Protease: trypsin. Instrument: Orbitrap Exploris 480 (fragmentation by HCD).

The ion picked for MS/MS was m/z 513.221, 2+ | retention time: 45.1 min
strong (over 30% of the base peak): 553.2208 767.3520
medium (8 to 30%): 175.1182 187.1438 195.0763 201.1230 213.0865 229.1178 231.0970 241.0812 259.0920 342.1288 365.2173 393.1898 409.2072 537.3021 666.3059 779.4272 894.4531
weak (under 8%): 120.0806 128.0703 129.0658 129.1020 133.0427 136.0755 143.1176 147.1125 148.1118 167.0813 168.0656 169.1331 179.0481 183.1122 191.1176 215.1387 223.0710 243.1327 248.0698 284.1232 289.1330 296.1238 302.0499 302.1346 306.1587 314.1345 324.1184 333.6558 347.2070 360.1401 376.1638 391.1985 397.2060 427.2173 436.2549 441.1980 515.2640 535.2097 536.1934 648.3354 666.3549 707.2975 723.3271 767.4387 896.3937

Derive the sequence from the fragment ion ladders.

With a charge of 2+, the precursor at m/z 513.221 amounts to 1024.427 Da as a neutral molecule.

y series, C-terminal residue first, counted from water plus a proton (19.018):
y1 175.1182: +156.1004 = R
y2 306.1587: +131.0405 = M
y3 393.1898: +87.0311 = S
y4 553.2208: +160.0310 = C(+57.02)
y5 666.3059: +113.0851 = L/I
y6 767.3520: +101.0461 = T
y7 896.3937: +129.0417 = E
Step from the last y ion to MH+: 129.04 = E

From a start of one proton (1.007), the b ions read from the N-terminal end:
b2 259.0920: +258.0847 = perhaps E + E
b3 360.1401: +101.0481 = T

The peptide assignment is EETIC[+57.0215]SMR, for which the calculated mass is 1024.432 Da. The steps do not tell L from I, so the letters chosen there are not shown by the ladders.

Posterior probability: 0.99
Peak assignments:
y1 175.12
y2 306.16
y3 393.19
y4 553.22
y5 666.31
y5^2 333.66
y6 767.35
y7 896.39
b2 259.09
b3 360.14
y2-NH3 289.13
y3-NH3 376.16
y4-H2O 535.21
y4-NH3 536.19
b2-H2O 241.08
b3-H2O 342.13
a2 231.10
TI-CO internal 187.14
TI internal 215.14
C[+57.0215]S internal 248.07
immonium C(cam) 133.04